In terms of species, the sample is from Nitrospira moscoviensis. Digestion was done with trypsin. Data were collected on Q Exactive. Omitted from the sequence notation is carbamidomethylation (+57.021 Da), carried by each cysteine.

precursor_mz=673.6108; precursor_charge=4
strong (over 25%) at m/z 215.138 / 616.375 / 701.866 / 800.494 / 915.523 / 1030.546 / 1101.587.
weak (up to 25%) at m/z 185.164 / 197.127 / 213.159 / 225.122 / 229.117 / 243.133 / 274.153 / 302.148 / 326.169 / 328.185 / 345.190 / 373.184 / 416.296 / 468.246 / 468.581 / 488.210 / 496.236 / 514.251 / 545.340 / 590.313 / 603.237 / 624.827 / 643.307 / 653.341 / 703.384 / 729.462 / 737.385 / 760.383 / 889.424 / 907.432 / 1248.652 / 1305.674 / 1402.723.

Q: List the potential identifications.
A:
* EITSTFVEVVIAPGFADDALAELKR (confident, 99%)

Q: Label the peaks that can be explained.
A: {"y3 +LKR": 416.296, "y4 +E": 545.340, "y5 +A": 616.375, "y6 +L": 729.462, "y7 +A": 800.494, "y8 +D": 915.523, "y9 +D": 1030.546, "y10 +A": 1101.587, "y11 +F": 1248.652, "y11^2": 624.827, "y12 +G": 1305.674, "y12^2": 653.341, "y13 +P": 1402.723, "y13^2": 701.866, "y13^3": 468.246, "y14^2 +A": 737.385, "b2 +EI": 243.133, "b8": 907.432, "b2-18": 225.122, "b3-18": 326.169, "b5-18": 514.251, "b7-18": 760.383, "b8-18": 889.424, "a2": 215.138, "int. VI-28": 185.164, "int. VI": 213.159, "int. VE": 229.117, "int. PGF": 302.148, "int. VEV": 328.185, "int. APGF": 373.184, "int. PGFAD": 488.210, "int. PGFADD": 603.237, "y13^3+i": 468.581}

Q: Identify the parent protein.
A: Bifunctional purine biosynthesis protein PurH (purH, A0A0K2GBZ2), residues 323 to 347.

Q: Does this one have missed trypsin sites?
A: Cleavage did not occur after K24; the total is 1.

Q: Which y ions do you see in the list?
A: y3, y4, y5, y6, y7, y8, y9, y10, y11, y12, y13 and y14.

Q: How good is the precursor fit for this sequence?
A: With a calculated m/z of 673.6115, the error comes to -1.0 ppm.